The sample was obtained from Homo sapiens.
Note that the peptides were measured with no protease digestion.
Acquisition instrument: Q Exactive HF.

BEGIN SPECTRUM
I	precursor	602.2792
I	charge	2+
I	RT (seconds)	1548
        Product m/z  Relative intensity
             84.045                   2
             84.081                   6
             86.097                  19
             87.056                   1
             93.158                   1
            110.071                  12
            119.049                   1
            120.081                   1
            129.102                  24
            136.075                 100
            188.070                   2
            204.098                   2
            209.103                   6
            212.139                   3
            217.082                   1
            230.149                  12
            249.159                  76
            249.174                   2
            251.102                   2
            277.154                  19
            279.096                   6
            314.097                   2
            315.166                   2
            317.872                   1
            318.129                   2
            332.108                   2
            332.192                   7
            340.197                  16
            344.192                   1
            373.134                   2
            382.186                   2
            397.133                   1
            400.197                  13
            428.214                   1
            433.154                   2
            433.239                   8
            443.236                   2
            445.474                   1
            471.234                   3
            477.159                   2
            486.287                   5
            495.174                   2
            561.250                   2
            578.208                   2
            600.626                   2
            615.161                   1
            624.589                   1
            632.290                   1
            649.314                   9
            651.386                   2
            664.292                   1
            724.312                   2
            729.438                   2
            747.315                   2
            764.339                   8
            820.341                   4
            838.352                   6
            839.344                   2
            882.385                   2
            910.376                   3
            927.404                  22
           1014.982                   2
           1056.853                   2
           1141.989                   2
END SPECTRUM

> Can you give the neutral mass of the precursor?
It is 1202.544 Da, since (m/z − 1.00728) × 2 gives that value.

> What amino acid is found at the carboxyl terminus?
Alanine, A.

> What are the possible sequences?
YLYDSETKNA 99%

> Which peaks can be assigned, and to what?
E-H2O immonium: 84.05
K-NH3 immonium: 84.08
L/I immonium: 86.10
N immonium: 87.06
Y immonium: 136.08
y2+: 204.10
internal TK-H2O: 212.14
internal SE: 217.08
internal TK: 230.15
a2+: 249.16
internal YD-CO: 251.10
b2+: 277.15
internal YD: 279.10
internal DSE-H2O: 314.10
y3-NH3+: 315.17
internal SET: 318.13
internal DSE: 332.11
y3+: 332.19
internal TKN: 344.19
internal DSET: 433.15
y4+: 433.24
internal YDSE: 495.17
y6-NH3+: 632.29
y6+: 649.31
y7-NH3+: 747.32
y7+: 764.34
y8-NH3+: 910.38
y8+: 927.40

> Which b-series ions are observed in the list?
b2.